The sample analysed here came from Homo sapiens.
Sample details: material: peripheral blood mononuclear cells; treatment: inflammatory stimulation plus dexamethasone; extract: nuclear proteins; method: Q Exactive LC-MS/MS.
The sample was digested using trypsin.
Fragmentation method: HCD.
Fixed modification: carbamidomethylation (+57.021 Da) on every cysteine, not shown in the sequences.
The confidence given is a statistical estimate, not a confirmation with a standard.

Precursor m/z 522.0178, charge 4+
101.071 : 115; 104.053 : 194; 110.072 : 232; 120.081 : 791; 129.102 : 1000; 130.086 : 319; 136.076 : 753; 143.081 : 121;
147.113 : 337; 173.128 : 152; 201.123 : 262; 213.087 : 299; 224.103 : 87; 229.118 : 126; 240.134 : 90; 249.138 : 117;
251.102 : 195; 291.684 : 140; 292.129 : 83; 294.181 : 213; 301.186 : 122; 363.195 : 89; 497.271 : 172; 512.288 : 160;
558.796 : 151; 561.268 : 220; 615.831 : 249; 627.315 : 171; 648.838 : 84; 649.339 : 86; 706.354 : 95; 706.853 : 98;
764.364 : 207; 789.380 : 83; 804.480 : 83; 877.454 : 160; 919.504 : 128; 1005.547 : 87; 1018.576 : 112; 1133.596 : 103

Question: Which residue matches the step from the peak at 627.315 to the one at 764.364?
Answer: The match is histidine (H): gap 137.049, residue mass 137.059.

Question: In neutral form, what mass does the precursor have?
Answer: Taking the proton mass 1.00728 off the m/z and then multiplying by 4 gives 2084.042 Da.

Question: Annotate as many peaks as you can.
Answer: 101.071 immonium Q | 104.053 immonium M | 110.072 immonium H | 120.081 immonium F | 129.102 y1-H2O | 130.086 y1-NH3 | 136.076 immonium Y | 147.113 y1 | 201.123 ID-CO internal | 229.118 ID internal | 292.129 YQ internal | 294.181 y2 | 497.271 b5-CH4SO | 512.288 y4 | 558.796 y9-NH3^2 | 561.268 b5 | 627.315 y5 | 648.838 y10^2 | 649.339 y10^2+i | 706.354 y11^2 | 706.853 y11^2+i | 764.364 y6 | 789.380 b7 | 877.454 y7 | 1005.547 y8 | 1133.596 y9

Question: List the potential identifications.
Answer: M[Oxidation]GKIDIDYQKLHDAFFK (prob. 99%)

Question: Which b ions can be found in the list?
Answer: b5 and b7.